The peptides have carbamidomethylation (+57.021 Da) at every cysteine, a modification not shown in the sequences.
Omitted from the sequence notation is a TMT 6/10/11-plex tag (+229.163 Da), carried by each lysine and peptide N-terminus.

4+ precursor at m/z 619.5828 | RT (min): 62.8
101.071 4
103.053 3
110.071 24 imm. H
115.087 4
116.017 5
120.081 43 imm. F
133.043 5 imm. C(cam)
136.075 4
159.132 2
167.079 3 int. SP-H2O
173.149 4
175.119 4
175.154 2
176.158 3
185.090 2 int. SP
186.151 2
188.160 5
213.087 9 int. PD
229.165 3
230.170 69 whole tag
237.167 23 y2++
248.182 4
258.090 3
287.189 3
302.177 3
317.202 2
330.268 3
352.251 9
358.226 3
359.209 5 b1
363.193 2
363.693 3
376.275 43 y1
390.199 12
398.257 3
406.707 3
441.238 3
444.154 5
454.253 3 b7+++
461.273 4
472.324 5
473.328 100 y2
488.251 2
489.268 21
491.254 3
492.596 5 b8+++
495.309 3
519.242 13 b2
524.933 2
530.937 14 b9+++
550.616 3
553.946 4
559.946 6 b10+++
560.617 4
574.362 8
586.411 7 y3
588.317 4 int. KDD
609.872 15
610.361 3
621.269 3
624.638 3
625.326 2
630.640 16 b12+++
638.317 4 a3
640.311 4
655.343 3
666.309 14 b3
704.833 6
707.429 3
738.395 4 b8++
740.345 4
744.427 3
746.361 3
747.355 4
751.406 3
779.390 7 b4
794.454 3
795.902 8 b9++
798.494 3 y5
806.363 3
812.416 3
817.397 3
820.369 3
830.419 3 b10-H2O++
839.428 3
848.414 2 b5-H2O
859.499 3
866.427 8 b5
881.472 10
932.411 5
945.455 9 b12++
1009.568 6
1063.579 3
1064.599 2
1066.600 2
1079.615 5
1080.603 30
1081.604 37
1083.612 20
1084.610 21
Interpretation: ECFLSHKDDSPDLPK (confidence 99%)
Mods: only the fixed ones; Precursor mass error: -2.5 ppm; Share of listed intensity explained: 54%; Bond coverage: 12 of 14; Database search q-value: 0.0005; Protein's organism: Bos taurus; Measured neutral mass: 2474.302 Da; Stretches of unproven order: H6-K7, P11-D12

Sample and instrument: Sample origin: Bos taurus. Sample conditions: strain: Holstein; material: blood plasma. The peptides result from digestion with trypsin. Instrument for these spectra: Q Exactive Plus.